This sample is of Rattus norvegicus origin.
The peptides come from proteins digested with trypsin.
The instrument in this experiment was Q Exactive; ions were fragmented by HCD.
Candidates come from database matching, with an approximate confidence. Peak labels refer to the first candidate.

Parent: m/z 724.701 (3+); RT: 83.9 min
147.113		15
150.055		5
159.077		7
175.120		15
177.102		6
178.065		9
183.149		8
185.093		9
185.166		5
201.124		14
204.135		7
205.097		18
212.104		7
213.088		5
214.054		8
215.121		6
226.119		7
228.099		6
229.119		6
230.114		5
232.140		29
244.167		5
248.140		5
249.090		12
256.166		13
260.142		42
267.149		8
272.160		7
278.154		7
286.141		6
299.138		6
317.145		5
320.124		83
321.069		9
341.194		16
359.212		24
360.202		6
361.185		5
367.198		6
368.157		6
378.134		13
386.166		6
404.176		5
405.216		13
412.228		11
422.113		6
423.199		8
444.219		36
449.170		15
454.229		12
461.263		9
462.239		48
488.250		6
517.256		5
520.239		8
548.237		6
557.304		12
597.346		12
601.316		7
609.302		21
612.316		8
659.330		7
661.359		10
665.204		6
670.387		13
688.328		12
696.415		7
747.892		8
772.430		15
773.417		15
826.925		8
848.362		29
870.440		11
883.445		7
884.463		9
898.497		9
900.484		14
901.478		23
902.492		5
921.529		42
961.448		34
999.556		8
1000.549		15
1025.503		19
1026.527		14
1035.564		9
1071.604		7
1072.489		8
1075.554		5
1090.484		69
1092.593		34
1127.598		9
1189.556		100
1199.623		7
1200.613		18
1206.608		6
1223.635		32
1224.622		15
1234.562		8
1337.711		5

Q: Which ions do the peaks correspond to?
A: 147.113 = y1 | 177.102 = a2 | 204.135 = y2 | 205.097 = b2 | 212.104 = int. ASA-H2O | 230.114 = int. ASA | 272.160 = int. SAI | 286.141 = int. GDL | 317.145 = int. SASA | 320.124 = b3 | 341.194 = y3 | 412.228 = y4 | 461.263 = y8 2+ | 520.239 = b5 | 597.346 = y5 | 612.316 = y11 2+ | 696.415 = y6 | 747.892 = y14 2+ | 826.925 = y16 2+ | 870.440 = y17 2+ | 921.529 = y8 | 1035.564 = y9 | 1075.554 = y10-NH3 | 1092.593 = y10 | 1206.608 = y11-NH3 | 1223.635 = y11 | 1234.562 = b13-NH3

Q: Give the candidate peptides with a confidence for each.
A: FGDLSSASAIMGNPQVK[Carbamidomethyl]AHGK (high)

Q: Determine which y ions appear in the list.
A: y1, y2, y3, y4, y5, y6, y8, y9, y10, y11, y14, y16 and y17.

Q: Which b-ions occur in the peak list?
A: b2, b3 and b5.

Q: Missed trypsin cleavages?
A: None were missed.

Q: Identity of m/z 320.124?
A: m/z 320.124 is assigned as b3, that is, the first 3 residues (FGD), charge 1+.